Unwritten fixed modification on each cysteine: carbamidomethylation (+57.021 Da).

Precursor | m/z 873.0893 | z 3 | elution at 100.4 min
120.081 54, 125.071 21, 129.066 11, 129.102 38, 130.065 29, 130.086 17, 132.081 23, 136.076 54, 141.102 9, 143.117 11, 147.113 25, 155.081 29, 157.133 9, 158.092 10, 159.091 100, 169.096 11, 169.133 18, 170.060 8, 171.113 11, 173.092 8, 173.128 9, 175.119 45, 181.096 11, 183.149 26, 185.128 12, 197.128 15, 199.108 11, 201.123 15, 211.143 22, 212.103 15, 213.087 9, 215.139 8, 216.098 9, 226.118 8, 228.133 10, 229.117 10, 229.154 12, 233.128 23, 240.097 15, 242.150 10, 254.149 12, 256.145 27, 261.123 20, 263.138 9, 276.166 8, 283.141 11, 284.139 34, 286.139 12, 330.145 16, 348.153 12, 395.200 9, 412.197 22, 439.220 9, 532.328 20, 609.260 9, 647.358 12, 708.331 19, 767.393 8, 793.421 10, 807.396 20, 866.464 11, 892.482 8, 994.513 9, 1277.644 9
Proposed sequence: ATQQDPWQEFASAHQVGELVYGR, 0.70
Labelled peaks: [(159.091, "imm. W"), (136.076, "imm. Y"), (120.081, "imm. F"), (175.119, "y1"), (155.081, "b2-H2O"), (412.197, "int. PWQ"), (330.145, "int. EFA-H2O"), (286.139, "int. VGE"), (348.153, "int. EFA"), (283.141, "b3-H2O"), (158.092, "y1-NH3"), (793.421, "y7"), (395.200, "y3"), (892.482, "y8"), (173.092, "b2"), (767.393, "y14^2")]

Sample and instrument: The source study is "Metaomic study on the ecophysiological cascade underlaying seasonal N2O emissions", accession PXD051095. Long-term metaproteomics, resolved with metagenomes, was combined with ex situ kinetic tests to study the ecophysiology of a nitrous oxide (N2O)-emitting wastewater treatment plant community across seasons. The aim was to find the environmental and operational triggers of nitrification imbalance that lead to N2O emissions. Runs are activated sludge biomass samples collected over time. Experimental condition: organism: wastewater treatment plant microbial community; extract: total protein, tryptic peptides. Proteins were cut into peptides with trypsin. The peptide ions were fragmented by HCD; the mass spectrometer was Q Exactive Plus.